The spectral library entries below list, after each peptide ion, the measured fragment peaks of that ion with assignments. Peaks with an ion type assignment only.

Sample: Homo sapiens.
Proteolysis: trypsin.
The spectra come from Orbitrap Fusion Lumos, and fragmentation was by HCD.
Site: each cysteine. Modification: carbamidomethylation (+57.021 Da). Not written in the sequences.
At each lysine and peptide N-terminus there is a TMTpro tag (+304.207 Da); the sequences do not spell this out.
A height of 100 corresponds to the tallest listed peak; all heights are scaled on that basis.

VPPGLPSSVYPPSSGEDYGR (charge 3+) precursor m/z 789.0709
136.076	12	immonium Y
157.097	5	int(PS-CO)
167.081	5	int(PS-H2O)
175.119	5	y1
185.092	6	int(PS)
305.214	5	tag ion
365.218	17	int(PPGL)
376.288	8	a1
395.203	31	y3
404.283	86	b1
484.209	10	y9²⁺
510.230	5	y4
532.735	32	y10²⁺
655.409	34	b4
740.498	7	a5
768.493	100	b5
783.325	6	y7
870.357	14	y8
967.409	34	y9
1021.598	6	b8-H2O
1046.451	6	y10-H2O
1047.447	8	y10-H2O+i
1064.461	95	y10
1227.525	24	y11
1228.528	26	y11+i
Conf.: 99%

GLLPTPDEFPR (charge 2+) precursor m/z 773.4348
120.081	22	immonium F
255.145	29	y2-NH3
272.171	20	y2
342.129	12	int(PDE)
362.235	20	b1
419.239	36	y3
447.325	12	a2
475.320	57	b2
548.282	100	y4
560.409	12	a3
588.404	74	b3
760.361	15	y6
786.504	23	b5
958.462	74	y8
998.583	17	b7
1071.545	24	y9
1127.626	11	b8
Conf.: 99%

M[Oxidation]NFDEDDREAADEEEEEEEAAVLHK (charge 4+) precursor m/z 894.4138
110.071	14	immonium H
241.081	13	int(EE-H2O)
259.092	22	int(EE)
294.693	52	y2²⁺
351.235	25	y3²⁺
436.288	9	y5²⁺
451.320	68	y1
588.379	100	y2
701.463	60	y3
800.530	20	y4
807.854	16	b11²⁺
865.368	21	b12²⁺
871.567	14	y5
878.413	20	precursor-CH4SO⁴⁺
929.889	17	b13²⁺
942.606	9	y6
994.410	28	b14²⁺
1008.458	11	b6-CH4SO
1058.931	27	b15²⁺
1072.457	11	b6
1123.456	23	b16²⁺
1187.974	19	b17²⁺
1388.053	11	b21²⁺
1388.554	22	b21²⁺+i
Conf.: 99%

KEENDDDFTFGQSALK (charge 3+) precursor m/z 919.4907
451.320	100	y1
564.404	61	y2
612.840	24	b5²⁺
635.441	43	y3
670.353	35	b6²⁺
722.473	78	y4
727.866	88	b7²⁺
801.400	42	b8²⁺
842.919	46	b9-H2O²⁺
851.924	35	b9²⁺
852.425	48	b9²⁺+i
907.552	69	y6
1054.620	29	y7
Conf.: 99%